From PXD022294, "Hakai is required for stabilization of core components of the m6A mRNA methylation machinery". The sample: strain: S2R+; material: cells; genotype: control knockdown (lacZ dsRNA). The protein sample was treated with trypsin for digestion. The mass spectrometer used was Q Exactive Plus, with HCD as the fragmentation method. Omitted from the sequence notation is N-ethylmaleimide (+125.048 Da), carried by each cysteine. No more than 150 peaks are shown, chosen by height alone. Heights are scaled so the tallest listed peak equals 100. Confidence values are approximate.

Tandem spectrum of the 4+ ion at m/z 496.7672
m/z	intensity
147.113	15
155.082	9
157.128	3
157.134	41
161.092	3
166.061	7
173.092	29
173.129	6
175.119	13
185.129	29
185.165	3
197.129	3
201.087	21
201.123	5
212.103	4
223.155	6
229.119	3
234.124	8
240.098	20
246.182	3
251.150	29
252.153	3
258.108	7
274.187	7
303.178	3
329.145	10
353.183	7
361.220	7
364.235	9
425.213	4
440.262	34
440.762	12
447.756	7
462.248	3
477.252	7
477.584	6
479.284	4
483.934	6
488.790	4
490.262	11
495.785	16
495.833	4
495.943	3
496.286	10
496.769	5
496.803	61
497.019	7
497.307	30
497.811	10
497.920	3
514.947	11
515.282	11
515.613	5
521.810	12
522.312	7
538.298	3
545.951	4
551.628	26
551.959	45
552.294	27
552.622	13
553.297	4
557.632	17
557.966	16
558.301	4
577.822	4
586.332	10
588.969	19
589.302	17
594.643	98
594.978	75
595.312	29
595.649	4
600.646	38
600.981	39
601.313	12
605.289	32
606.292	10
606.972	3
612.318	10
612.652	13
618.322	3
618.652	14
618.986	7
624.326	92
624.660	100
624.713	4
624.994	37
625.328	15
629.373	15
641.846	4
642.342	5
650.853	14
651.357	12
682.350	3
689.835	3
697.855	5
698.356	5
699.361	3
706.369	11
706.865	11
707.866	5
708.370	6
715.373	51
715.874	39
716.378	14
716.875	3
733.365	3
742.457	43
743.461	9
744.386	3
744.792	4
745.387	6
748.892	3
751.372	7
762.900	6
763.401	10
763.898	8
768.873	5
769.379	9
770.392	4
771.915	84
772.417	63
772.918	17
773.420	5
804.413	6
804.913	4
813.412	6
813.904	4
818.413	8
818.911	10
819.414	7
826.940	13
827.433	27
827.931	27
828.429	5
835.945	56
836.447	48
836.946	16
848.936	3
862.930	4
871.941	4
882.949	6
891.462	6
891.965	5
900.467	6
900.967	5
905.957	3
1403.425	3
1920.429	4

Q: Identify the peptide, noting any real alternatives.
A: IAEQLEEEQRLRENVK
Posterior probability: 99%
Runners-up: nothing close

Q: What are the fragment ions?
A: 147.113 (y1), 246.182 (y2), 521.810 (y8++), 586.332 (y9++), 650.853 (y10++), 715.373 (y11++), 477.252 (y11+++), 771.915 (y12++), 514.947 (y12+++), 835.945 (y13++), 557.632 (y13+++), 900.467 (y14++), 600.646 (y14+++), 624.326 (y15+++), 185.129 (b2), 577.822 (y9-NH3++), 641.846 (y10-H2O++), 642.342 (y10-NH3++), 706.369 (y11-H2O++), 763.401 (y12-NH3++), 826.940 (y13-H2O++), 827.433 (y13-NH3++), 891.462 (y14-H2O++), 605.289 (b10-NH3++), 157.134 (a2), 496.769 (precursor++++), 173.092 (internal AE-CO), 201.087 (internal AE), 240.098 (internal EQ-H2O), 258.108 (internal EQ), 329.145 (internal AEQ), 477.584 (y11+++ M+1), 497.019 (precursor++++ M+1), 515.282 (y12+++ M+1), 515.613 (y12+++ M+2), 522.312 (y8++ M+1), 557.966 (y13+++ M+1), 558.301 (y13+++ M+2), 600.981 (y14+++ M+1), 601.313 (y14+++ M+2), 624.660 (y15+++ M+1), 624.994 (y15+++ M+2), 625.328 (y15+++ M+3), 651.357 (y10++ M+1), 706.865 (y11-H2O++ M+1), 715.874 (y11++ M+1), 716.378 (y11++ M+2), 716.875 (y11++ M+3), 763.898 (y12-NH3++ M+1), 772.417 (y12++ M+1), 772.918 (y12++ M+2), 773.420 (y12++ M+3), 827.931 (y13-NH3++ M+1), 828.429 (y13-NH3++ M+2), 836.447 (y13++ M+1), 836.946 (y13++ M+2), 891.965 (y14-H2O++ M+1), 900.967 (y14++ M+1)
Probably mixed in: TSVHLGSSLDESVR/3 at m/z 496.25, with 175.119 (y1), 274.187 (y2), 361.220 (y3), 425.213 (b4), 490.262 (y4), 538.298 (b5), 682.350 (b7), 769.379 (b8)